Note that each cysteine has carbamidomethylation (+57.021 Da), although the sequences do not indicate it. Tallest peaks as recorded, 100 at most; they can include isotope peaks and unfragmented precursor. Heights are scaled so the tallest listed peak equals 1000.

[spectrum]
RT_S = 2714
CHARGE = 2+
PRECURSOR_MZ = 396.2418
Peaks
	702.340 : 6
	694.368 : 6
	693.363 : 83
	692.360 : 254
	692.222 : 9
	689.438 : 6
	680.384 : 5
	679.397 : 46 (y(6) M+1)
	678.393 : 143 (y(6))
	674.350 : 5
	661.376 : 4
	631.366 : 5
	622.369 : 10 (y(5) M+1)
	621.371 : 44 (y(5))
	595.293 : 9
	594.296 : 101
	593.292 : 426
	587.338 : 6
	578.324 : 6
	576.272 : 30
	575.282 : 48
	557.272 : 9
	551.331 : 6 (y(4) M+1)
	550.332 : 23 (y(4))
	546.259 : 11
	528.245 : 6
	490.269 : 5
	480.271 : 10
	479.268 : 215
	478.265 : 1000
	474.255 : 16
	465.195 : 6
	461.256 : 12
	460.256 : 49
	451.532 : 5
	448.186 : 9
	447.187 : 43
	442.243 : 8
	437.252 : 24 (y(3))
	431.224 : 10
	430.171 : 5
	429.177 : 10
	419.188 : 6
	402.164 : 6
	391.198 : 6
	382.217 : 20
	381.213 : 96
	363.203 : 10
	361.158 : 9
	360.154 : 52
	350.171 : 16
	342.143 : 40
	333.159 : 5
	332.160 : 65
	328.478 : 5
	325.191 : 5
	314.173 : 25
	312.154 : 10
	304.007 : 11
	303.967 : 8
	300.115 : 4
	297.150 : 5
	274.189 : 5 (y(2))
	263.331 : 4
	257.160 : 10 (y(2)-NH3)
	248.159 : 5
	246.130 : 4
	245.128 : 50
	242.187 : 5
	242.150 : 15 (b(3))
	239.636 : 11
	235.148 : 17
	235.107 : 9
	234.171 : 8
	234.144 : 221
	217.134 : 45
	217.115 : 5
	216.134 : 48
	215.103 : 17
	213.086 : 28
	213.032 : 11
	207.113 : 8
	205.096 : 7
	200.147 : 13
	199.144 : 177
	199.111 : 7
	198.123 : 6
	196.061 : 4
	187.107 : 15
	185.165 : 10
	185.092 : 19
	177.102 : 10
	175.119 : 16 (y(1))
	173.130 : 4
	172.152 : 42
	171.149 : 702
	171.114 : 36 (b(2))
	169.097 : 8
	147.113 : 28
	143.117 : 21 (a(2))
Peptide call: IGALYVR - 0.90
Modifications: none
Molecular formula: C37H62N10O9
Theoretical neutral mass: 790.4701 Da
Precursor mass error: -1.4 ppm
Intensity explained: 8%
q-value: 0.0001
Taxon: Bos taurus
Measured neutral mass: 790.469 Da
Residues whose order the peaks leave open: none
Another precursor seems to contribute: VVDPFSK [z=2] - y(1) 147.113, b(2) 199.144, y(2) 234.144, b(3) 314.173, y(3) 381.213, y(4) 478.265, y(5) 593.292, y(6) 692.360

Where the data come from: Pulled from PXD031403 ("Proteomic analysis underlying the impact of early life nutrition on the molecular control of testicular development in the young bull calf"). The sample was obtained from Bos taurus. Recorded for this sample: material: testes parenchyma. Digestion: trypsin. Instrument and fragmentation method: Q Exactive, HCD.